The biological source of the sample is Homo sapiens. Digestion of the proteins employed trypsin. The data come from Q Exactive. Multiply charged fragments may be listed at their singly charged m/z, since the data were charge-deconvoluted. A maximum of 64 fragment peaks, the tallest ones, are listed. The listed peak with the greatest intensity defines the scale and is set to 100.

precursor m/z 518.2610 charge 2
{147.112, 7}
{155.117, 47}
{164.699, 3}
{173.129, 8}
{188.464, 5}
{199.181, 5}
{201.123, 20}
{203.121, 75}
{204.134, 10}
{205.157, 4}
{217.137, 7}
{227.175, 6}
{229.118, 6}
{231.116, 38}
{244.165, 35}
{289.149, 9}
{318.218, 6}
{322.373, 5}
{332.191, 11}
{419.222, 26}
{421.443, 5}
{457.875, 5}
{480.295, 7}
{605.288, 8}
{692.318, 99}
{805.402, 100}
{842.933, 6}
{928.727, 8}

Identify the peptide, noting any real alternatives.
VMISGESGAGK, probability 99%

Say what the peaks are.
ion	m/z
y_1	147.112
int(IS-CO)	173.129
int(IS)	201.123
a_2	203.121
y_2	204.134
b_2	231.116
y_4	332.191
y_5	419.222
y_7	605.288
y_8	692.318
y_9	805.402